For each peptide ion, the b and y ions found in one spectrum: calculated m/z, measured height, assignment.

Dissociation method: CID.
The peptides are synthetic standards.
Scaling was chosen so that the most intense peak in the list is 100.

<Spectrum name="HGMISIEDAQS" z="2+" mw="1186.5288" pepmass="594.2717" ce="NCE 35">
<peaks>
  <p mz="234.108" intensity="5" label="y2"/>
  <p mz="384.689" intensity="3" label="b7++"/>
  <p mz="420.173" intensity="5" label="y4"/>
  <p mz="439.212" intensity="12" label="b4"/>
  <p mz="442.203" intensity="18" label="b8++"/>
  <p mz="477.721" intensity="100" label="b9++"/>
  <p mz="526.244" intensity="7" label="b5"/>
  <p mz="541.750" intensity="53" label="b10++"/>
  <p mz="549.215" intensity="12" label="y5"/>
  <p mz="639.328" intensity="18" label="b6"/>
  <p mz="749.331" intensity="5" label="y7"/>
  <p mz="768.371" intensity="22" label="b7"/>
  <p mz="883.398" intensity="25" label="b8"/>
  <p mz="954.435" intensity="20" label="b9"/>
  <p mz="1082.494" intensity="2" label="b10"/>
</peaks>
</Spectrum>

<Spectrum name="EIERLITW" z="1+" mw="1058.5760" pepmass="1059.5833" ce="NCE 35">
<peaks>
  <p mz="372.177" intensity="2" label="b3"/>
  <p mz="528.278" intensity="26" label="b4"/>
  <p mz="532.313" intensity="3" label="y4"/>
  <p mz="641.362" intensity="13" label="b5"/>
  <p mz="688.414" intensity="70" label="y5"/>
  <p mz="754.446" intensity="17" label="b6"/>
  <p mz="817.457" intensity="4" label="y6"/>
  <p mz="855.493" intensity="100" label="b7"/>
  <p mz="930.541" intensity="55" label="y7"/>
</peaks>
</Spectrum>

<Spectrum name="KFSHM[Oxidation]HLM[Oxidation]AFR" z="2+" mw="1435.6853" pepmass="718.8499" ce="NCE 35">
<peaks>
  <p mz="393.224" intensity="2" label="y3"/>
  <p mz="500.262" intensity="3" label="b4"/>
  <p mz="537.752" intensity="3" label="y8++"/>
  <p mz="540.260" intensity="4" label="y4"/>
  <p mz="581.268" intensity="9" label="y9++"/>
  <p mz="631.794" intensity="1" label="b10++"/>
  <p mz="647.297" intensity="4" label="b5"/>
  <p mz="653.344" intensity="3" label="y5"/>
  <p mz="654.802" intensity="100" label="y10++"/>
  <p mz="784.356" intensity="2" label="b6"/>
  <p mz="790.403" intensity="7" label="y6"/>
  <p mz="897.440" intensity="2" label="b7"/>
  <p mz="937.438" intensity="3" label="y7"/>
  <p mz="1074.497" intensity="2" label="y8"/>
  <p mz="1161.529" intensity="2" label="y9"/>
  <p mz="1262.581" intensity="3" label="b10"/>
</peaks>
</Spectrum>

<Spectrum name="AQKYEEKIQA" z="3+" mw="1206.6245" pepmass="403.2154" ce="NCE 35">
<peaks>
  <p mz="200.103" intensity="15" label="b2"/>
  <p mz="218.114" intensity="1" label="y2"/>
  <p mz="310.656" intensity="7" label="b5++"/>
  <p mz="331.198" intensity="2" label="y3"/>
  <p mz="359.193" intensity="30" label="y6++"/>
  <p mz="375.177" intensity="3" label="b6++"/>
  <p mz="439.224" intensity="5" label="b7++"/>
  <p mz="440.724" intensity="2" label="y7++"/>
  <p mz="459.293" intensity="6" label="y4"/>
  <p mz="491.261" intensity="2" label="b4"/>
  <p mz="495.766" intensity="37" label="b8++"/>
  <p mz="504.772" intensity="83" label="y8++"/>
  <p mz="559.796" intensity="100" label="b9++"/>
  <p mz="568.801" intensity="55" label="y9++"/>
  <p mz="588.335" intensity="11" label="y5"/>
  <p mz="620.304" intensity="2" label="b5"/>
  <p mz="717.378" intensity="1" label="y6"/>
  <p mz="749.346" intensity="2" label="b6"/>
  <p mz="880.441" intensity="2" label="y7"/>
</peaks>
</Spectrum>

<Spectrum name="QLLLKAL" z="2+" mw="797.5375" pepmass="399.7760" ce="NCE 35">
<peaks>
  <p mz="132.102" intensity="7" label="y1"/>
  <p mz="203.139" intensity="9" label="y2"/>
  <p mz="242.150" intensity="12" label="b2"/>
  <p mz="279.205" intensity="16" label="y5++"/>
  <p mz="331.234" intensity="100" label="y3"/>
  <p mz="334.229" intensity="12" label="b6++"/>
  <p mz="335.747" intensity="1" label="y6++"/>
  <p mz="355.234" intensity="6" label="b3"/>
  <p mz="444.318" intensity="27" label="y4"/>
  <p mz="468.318" intensity="2" label="b4"/>
  <p mz="557.402" intensity="25" label="y5"/>
  <p mz="596.413" intensity="2" label="b5"/>
  <p mz="667.450" intensity="3" label="b6"/>
</peaks>
</Spectrum>

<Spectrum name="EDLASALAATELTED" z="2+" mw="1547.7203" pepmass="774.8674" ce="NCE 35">
<peaks>
  <p mz="245.077" intensity="3" label="b2"/>
  <p mz="263.087" intensity="2" label="y2"/>
  <p mz="358.161" intensity="2" label="b3"/>
  <p mz="364.135" intensity="1" label="y3"/>
  <p mz="429.198" intensity="6" label="b4"/>
  <p mz="477.219" intensity="5" label="y4"/>
  <p mz="516.230" intensity="12" label="b5"/>
  <p mz="587.267" intensity="14" label="b6"/>
  <p mz="606.262" intensity="18" label="y5"/>
  <p mz="700.351" intensity="42" label="b7"/>
  <p mz="707.309" intensity="100" label="y6"/>
  <p mz="842.425" intensity="39" label="b9"/>
  <p mz="849.384" intensity="22" label="y8"/>
  <p mz="943.473" intensity="15" label="b10"/>
  <p mz="962.468" intensity="15" label="y9"/>
  <p mz="1033.505" intensity="8" label="y10"/>
  <p mz="1072.516" intensity="6" label="b11"/>
  <p mz="1120.537" intensity="9" label="y11"/>
  <p mz="1185.600" intensity="8" label="b12"/>
  <p mz="1191.574" intensity="2" label="y12"/>
  <p mz="1286.647" intensity="10" label="b13"/>
</peaks>
</Spectrum>

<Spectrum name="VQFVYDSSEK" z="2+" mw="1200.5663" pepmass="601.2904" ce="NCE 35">
<peaks>
  <p mz="228.134" intensity="29" label="b2"/>
  <p mz="363.187" intensity="1" label="y3"/>
  <p mz="375.203" intensity="16" label="b3"/>
  <p mz="450.219" intensity="5" label="y4"/>
  <p mz="474.271" intensity="9" label="b4"/>
  <p mz="487.727" intensity="1" label="y8++"/>
  <p mz="551.756" intensity="3" label="y9++"/>
  <p mz="565.246" intensity="7" label="y5"/>
  <p mz="637.334" intensity="3" label="b5"/>
  <p mz="728.310" intensity="28" label="y6"/>
  <p mz="752.361" intensity="2" label="b6"/>
  <p mz="827.378" intensity="26" label="y7"/>
  <p mz="974.447" intensity="100" label="y8"/>
</peaks>
</Spectrum>

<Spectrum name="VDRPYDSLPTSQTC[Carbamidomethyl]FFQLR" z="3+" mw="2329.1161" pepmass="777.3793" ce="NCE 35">
<peaks>
  <p mz="288.203" intensity="8" label="y2"/>
  <p mz="371.204" intensity="4" label="b3"/>
  <p mz="416.262" intensity="17" label="y3"/>
  <p mz="417.193" intensity="3" label="b7++"/>
  <p mz="435.718" intensity="4" label="y6++"/>
  <p mz="473.735" intensity="8" label="b8++"/>
  <p mz="486.242" intensity="7" label="y7++"/>
  <p mz="522.261" intensity="3" label="b9++"/>
  <p mz="550.271" intensity="4" label="y8++"/>
  <p mz="563.330" intensity="25" label="y4"/>
  <p mz="572.785" intensity="6" label="b10++"/>
  <p mz="593.787" intensity="7" label="y9++"/>
  <p mz="616.301" intensity="7" label="b11++"/>
  <p mz="631.320" intensity="3" label="b5"/>
  <p mz="680.331" intensity="22" label="b12++"/>
  <p mz="692.838" intensity="69" label="y11++"/>
  <p mz="710.398" intensity="24" label="y5"/>
  <p mz="730.854" intensity="23" label="b13++"/>
  <p mz="746.347" intensity="8" label="b6"/>
  <p mz="749.380" intensity="13" label="y12++"/>
  <p mz="792.896" intensity="1" label="y13++"/>
  <p mz="810.870" intensity="13" label="b14++"/>
  <p mz="833.379" intensity="7" label="b7"/>
  <p mz="850.409" intensity="1" label="y14++"/>
  <p mz="870.429" intensity="39" label="y6"/>
  <p mz="884.404" intensity="13" label="b15++"/>
  <p mz="946.463" intensity="100" label="b8"/>
  <p mz="957.938" intensity="25" label="b16++"/>
  <p mz="971.477" intensity="45" label="y7"/>
  <p mz="980.467" intensity="5" label="y16++"/>
  <p mz="1021.967" intensity="26" label="b17++"/>
  <p mz="1058.518" intensity="1" label="y17++"/>
  <p mz="1078.510" intensity="25" label="b18++"/>
  <p mz="1099.535" intensity="12" label="y8"/>
  <p mz="1144.563" intensity="11" label="b10"/>
  <p mz="1186.567" intensity="7" label="y9"/>
  <p mz="1231.595" intensity="4" label="b11"/>
  <p mz="1287.615" intensity="3" label="y10"/>
  <p mz="1359.654" intensity="6" label="b12"/>
  <p mz="1384.668" intensity="8" label="y11"/>
  <p mz="1460.702" intensity="1" label="b13"/>
</peaks>
</Spectrum>